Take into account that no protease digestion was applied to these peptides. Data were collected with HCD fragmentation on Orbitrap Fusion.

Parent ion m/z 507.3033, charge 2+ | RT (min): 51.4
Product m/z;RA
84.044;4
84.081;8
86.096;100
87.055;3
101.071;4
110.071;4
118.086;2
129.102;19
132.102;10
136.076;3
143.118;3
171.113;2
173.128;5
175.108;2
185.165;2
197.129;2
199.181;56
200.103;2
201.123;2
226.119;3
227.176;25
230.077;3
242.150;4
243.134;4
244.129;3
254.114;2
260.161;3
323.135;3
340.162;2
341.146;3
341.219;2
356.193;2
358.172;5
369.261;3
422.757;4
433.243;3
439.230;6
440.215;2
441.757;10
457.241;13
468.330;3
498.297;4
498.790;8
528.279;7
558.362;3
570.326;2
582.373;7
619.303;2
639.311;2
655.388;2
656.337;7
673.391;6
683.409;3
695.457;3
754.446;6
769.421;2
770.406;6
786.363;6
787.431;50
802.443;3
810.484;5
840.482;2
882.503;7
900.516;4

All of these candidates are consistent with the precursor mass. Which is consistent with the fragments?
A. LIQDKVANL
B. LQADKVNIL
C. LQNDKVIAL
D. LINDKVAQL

Pick D, LINDKVAQL. In terms of matched b and y ions, the counts are 6 for A, 7 for B, 6 for C and 12 for D.

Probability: 99%
Peaks accounted for:
132.102: y1
260.161: y2
558.362: y5
673.391: y6
787.431: y7
900.516: y8
227.176: b2
341.219: b3
683.409: b6
754.446: b7
882.503: b8
441.757: b8++
242.150: y2-H2O
243.134: y2-NH3
769.421: y7-H2O
770.406: y7-NH3
433.243: b8-NH3++
199.181: a2
498.297: precursor-H2O++
498.790: precursor-NH3++
143.118: int VA-CO
171.113: int VA
200.103: int AQ
230.077: int ND
244.129: int DK
358.172: int NDK
457.241: int NDKV
84.044: immonium Q-NH3
84.081: immonium K-NH3
86.096: immonium L/I
87.055: immonium N
101.071: immonium Q